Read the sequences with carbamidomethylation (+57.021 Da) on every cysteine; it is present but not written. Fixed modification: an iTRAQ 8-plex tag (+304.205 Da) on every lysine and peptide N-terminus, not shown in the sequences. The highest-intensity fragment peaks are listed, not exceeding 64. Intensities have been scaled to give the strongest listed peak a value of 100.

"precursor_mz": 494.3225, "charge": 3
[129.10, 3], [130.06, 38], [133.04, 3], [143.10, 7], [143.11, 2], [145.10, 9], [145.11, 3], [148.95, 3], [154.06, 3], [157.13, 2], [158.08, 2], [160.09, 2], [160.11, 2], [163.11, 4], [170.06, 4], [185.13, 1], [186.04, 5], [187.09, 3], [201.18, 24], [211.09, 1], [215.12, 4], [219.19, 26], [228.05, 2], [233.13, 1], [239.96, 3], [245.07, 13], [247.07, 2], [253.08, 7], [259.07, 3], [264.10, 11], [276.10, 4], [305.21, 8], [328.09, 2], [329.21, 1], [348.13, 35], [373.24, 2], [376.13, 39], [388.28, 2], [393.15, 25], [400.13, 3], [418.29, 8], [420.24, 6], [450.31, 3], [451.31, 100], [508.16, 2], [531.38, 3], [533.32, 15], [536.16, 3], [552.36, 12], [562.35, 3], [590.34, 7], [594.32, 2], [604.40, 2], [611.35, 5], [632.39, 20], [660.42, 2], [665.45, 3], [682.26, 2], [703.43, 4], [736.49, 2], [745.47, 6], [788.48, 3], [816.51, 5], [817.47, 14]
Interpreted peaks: {"y1": 451.31, "b3": 632.39, "b2": 533.32, "y2": 552.36, "cleaved tag": 305.21, "b1": 420.24, "b4": 745.47, "b5": 816.51, "y3": 665.45, "a3": 604.40, "y4": 736.49}
Plausible peptides:
* DLVIAITK (prob. 99%)
Calculated monoisotopic mass: 1479.9486 Da; Share of listed intensity explained: 33%; Backbone bonds with an ion: 7 of 7; Residues whose order the peaks leave open: none

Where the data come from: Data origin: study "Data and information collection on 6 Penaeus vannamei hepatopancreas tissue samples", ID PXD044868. The biological source of the sample is Penaeus vannamei. Conditions of this sample: material: hepatopancreas; treatment: white spot syndrome virus infection; time: 12 h post infection. Protease for the digest: trypsin. MS used: Q Exactive HF.